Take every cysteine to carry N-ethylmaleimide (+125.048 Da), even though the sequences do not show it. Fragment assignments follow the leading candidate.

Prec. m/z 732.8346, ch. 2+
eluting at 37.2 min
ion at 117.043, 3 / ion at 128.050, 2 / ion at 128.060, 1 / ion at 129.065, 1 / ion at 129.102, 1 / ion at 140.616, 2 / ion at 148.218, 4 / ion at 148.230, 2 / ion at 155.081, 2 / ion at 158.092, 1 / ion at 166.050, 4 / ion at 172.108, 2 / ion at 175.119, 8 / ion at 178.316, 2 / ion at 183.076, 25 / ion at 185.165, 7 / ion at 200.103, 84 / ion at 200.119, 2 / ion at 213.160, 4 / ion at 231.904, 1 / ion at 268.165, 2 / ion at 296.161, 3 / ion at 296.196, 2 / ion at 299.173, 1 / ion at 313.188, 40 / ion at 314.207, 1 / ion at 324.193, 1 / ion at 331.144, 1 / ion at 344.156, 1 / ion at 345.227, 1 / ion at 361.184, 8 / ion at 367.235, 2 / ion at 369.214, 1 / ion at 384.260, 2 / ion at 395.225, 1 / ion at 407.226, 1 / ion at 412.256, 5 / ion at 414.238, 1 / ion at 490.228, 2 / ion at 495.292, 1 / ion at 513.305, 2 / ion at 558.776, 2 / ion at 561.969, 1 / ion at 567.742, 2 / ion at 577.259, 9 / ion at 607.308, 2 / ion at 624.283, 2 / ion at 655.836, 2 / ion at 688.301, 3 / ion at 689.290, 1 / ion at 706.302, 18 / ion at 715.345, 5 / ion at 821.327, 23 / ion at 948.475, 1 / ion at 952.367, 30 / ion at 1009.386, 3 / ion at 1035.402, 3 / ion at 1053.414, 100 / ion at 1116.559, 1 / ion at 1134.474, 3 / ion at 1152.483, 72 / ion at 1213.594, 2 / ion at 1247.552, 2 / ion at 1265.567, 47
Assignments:
- 175.119: y1 +R
- 361.184: y3 +GE
- 490.228: y4 +E
- 577.259: y5 +S
- 706.302: y6 +E
- 821.327: y7 +D
- 952.367: y8 +M
- 1053.414: y9 +T
- 1152.483: y10 +V
- 1265.567: y11 +I
- 200.103: b2 +AQ
- 313.188: b3 +I
- 412.256: b4 +V
- 513.305: b5 +T
- 158.092: y1-NH3
- 344.156: y3-NH3
- 1035.402: y9-H2O
- 1134.474: y10-H2O
- 567.742: y10-H2O 2+
- 1247.552: y11-H2O
- 624.283: y11-H2O 2+
- 183.076: b2-NH3
- 296.161: b3-NH3
- 395.225: b4-NH3
- 495.292: b5-H2O
- 172.108: a2
- 384.260: a4
- 185.165: internal-IV-CO
- 213.160: internal-IV
- 296.196: internal-IVT-H2O
- 314.207: internal-IVT
Suggested sequence: AQIVTMDESEGER (near certain, 99%)
Chemical formula: C58H97N17O25S; Mass error: -1.1 ppm; Bonds covered: 10 of 12; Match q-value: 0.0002

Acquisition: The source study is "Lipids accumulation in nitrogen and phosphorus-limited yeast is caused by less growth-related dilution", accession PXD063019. The study's record names Yarrowia lipolytica and Rhodotorula toruloides. Recorded for this sample: strain: IFO0880; material: cells; method: label-free data-dependent acquisition, Orbitrap Fusion Lumos. The sample was digested using trypsin. Fragmented by HCD.